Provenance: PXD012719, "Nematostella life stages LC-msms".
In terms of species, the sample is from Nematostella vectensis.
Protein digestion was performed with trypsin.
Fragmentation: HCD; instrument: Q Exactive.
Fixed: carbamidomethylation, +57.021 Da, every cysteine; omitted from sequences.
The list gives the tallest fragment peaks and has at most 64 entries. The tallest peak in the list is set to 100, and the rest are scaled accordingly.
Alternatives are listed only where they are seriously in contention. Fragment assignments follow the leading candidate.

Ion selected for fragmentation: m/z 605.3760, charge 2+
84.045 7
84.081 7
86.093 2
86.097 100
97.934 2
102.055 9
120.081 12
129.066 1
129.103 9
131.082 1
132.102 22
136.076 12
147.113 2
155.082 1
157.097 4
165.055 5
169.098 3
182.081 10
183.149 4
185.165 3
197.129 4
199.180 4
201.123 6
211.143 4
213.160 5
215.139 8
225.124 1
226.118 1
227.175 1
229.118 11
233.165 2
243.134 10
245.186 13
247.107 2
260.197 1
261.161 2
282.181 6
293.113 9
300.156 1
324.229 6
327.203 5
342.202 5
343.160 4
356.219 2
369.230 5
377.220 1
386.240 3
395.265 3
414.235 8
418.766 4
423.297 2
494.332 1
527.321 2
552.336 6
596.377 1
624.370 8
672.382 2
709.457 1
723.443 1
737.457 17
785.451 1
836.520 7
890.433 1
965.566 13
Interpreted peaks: L/I immonium = 86.097, y(1) = 132.102, b(7) = 737.457, y(2) = 245.186, b(9) = 965.566, int. VE = 229.118, int. EL = 243.134, E immonium = 102.055, b(6) = 624.370, int. EL-CO = 215.139, b(4) = 414.235, b(8) = 836.520, K-NH3 immonium = 84.081, E-H2O immonium = 84.045, int. LPI = 324.229, int. PILVE = 552.336, int. VE-CO = 201.123, int. LVE = 342.202, b(7)++ = 369.230, int. LV = 213.160, int. LP = 211.143, int. LP-CO = 183.149, b(8)++ = 418.766, int. LV-CO = 185.165, a(4) = 386.240, y(3)-H2O = 356.219, int. PILV = 423.297, int. EL-H2O = 225.124, precursor-H2O++ = 596.377, y(2)-H2O = 227.175, b(2)-H2O = 226.118, a(7) = 709.457
Ranked matches:
* DKGLPILVELL (99%)
Chemical formula: C57H100N12O16 | Precursor error: -0.5 ppm | Share of listed intensity explained: 72% | Neutral mass: 1208.737 Da | Termini: one end was not made by the enzyme | Residues the ladder does not order: D1-L4, P5-I6